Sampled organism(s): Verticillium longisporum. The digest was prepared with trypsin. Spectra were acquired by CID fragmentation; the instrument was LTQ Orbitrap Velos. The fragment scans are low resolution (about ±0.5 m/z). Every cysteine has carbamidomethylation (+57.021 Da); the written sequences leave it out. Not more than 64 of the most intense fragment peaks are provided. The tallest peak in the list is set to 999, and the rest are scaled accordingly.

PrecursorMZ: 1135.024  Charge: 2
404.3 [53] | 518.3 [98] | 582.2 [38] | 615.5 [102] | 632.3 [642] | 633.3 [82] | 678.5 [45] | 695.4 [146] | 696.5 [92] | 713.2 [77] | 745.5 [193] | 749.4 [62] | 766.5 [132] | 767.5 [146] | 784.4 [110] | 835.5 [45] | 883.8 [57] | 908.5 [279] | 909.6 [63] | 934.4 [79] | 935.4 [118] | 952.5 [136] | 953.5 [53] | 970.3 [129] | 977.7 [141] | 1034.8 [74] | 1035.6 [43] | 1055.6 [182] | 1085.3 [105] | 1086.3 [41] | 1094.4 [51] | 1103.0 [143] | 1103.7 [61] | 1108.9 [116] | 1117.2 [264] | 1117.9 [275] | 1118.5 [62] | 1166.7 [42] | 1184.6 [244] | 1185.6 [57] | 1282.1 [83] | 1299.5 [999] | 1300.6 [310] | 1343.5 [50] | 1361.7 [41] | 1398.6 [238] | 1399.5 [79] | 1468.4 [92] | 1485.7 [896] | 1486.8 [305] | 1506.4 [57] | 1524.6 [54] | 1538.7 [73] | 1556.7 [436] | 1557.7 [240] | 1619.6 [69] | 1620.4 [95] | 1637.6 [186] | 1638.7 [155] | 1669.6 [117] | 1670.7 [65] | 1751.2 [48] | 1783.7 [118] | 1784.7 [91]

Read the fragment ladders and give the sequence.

The neutral mass is 2268.033 Da for the 2+ precursor at m/z 1135.024.

y series read C-terminus first; origin at water plus a proton (19.018):
y(n) 404.3: +385.3 = residues not identified by this step
y(n) 518.3: +114.0 = N
y(n) 632.3: +114.0 = N
y(n) 745.5: +113.2 = L/I
y(n) 908.5: +163.0 = Y
y(n) 1055.6: +147.1 = a gap consistent with F, or M(+15.99)
y(n) 1184.6: +129.0 = E
y(n) 1299.5: +114.9 = D
y(n) 1398.6: +99.1 = V
y(n) 1485.7: +87.1 = S
y(n) 1556.7: +71.0 = A
y(n) 1669.6: +112.9 = L/I
y(n) 1783.7: +114.1 = N
Gap from the last y ion to MH+: 485.3 = residues not identified by this step

b series, read from the N-terminus, beginning at a proton (1.007):
b(n) 713.2: +712.2 = residues not identified by this step
b(n) 784.4: +71.2 = A
b(n) 970.3: +185.9 = maybe W, or A + D, or E + G, or S + V; order not shown
b(n) 1085.3: +115.0 = D
b(n) 1361.7: +276.4 = maybe E + F, or E + M(+15.99), or L/I + Y; order not shown
b(n) 1524.6: +162.9 = Y
b(n) 1637.6: +113.0 = L/I

The steps fix (485.3 Da)NLASVDE(147.1 Da)YLNN(385.3 Da), where a mass stands for residues that they leave open. Read L as L or I.

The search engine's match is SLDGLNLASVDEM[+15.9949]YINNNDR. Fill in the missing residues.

The gap of 485.3 is SLDGL, calculated 485.249.
The gap of 147.1 is M[+15.9949], calculated 147.035.
The gap of 385.3 is NDR, calculated 385.171.
Whole peptide: calculated 2268.033 Da, measured 2268.033.

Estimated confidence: 99%
Marked peaks: y3 (404.3) | y4 (518.3) | b6-H2O (582.2) | y5 (632.3) | y5 isotope (633.3) | b7-H2O (695.4) | b7 (713.2) | y6 (745.5) | b8-H2O (766.5) | b8-NH3 (767.5) | b8 (784.4) | y14++ (835.5) | y7 (908.5) | y7 isotope (909.6) | b10-H2O (952.5) | b10 (970.3) | y17++ (977.7) | y8 (1055.6) | b11 (1085.3) | b11 isotope (1086.3) | y9-H2O (1166.7) | y9 (1184.6) | y9 isotope (1185.6) | y10 (1299.5) | y10 isotope (1300.6) | b13-H2O (1343.5) | b13 (1361.7) | y11 (1398.6) | y11 isotope (1399.5) | y12 (1485.7) | y12 isotope (1486.8) | b14 (1524.6) | y13-H2O (1538.7) | y13 (1556.7) | y13 isotope (1557.7) | b15-H2O (1619.6) | b15 (1637.6) | b15 isotope (1638.7) | y14 (1669.6) | y14 isotope (1670.7) | y15 (1783.7) | y15 isotope (1784.7)